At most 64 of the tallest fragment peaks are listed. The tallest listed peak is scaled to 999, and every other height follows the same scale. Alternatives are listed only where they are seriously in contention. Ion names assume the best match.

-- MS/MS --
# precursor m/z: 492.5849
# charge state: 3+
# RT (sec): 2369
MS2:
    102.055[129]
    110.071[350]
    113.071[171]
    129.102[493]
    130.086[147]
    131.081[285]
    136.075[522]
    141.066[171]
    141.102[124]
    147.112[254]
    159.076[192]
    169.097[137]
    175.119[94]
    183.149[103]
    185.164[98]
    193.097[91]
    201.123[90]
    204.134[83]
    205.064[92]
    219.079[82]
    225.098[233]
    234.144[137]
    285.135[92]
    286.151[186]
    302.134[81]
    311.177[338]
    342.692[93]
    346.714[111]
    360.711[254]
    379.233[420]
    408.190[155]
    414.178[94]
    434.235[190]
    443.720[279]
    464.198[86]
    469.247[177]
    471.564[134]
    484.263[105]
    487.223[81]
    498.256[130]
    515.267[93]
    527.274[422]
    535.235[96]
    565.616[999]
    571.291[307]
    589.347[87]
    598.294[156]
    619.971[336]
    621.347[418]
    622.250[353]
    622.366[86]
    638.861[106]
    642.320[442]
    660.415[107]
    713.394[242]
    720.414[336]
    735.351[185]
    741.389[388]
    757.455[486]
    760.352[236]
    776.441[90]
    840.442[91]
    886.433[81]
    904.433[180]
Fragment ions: 147.112 [y(1)], 234.144 [y(2)], 464.198 [y(4)], 535.235 [y(5)], 735.351 [y(7)], 642.320 [b(6)], 741.389 [b(7)], 129.102 [y(1)-H2O], 130.086 [y(1)-NH3], 498.256 [b(10)-NH3++], 713.394 [a(7)], 102.055 [imm. E]
Potential peptides:
1. VRGEEAVISADDSK, high
PTMs: none | Elemental formula: C60H102N18O25 | Theoretical neutral mass: 1474.7264 Da | Mass error: +4.4 ppm | Cleavages seen: 6 of 13 | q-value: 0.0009 | From protein: Acetate kinase (ackA, A0A4Q5H830) | Position in protein: 362-375 | Neutral mass: 1474.733 Da | Residues whose order the peaks leave open: V1-A6, I8-S9

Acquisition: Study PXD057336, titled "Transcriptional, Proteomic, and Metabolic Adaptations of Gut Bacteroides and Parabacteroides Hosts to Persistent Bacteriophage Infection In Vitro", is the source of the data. Protease for the digest: trypsin. Fragmentation was carried out by HCD, with Orbitrap Exploris 480 as the instrument.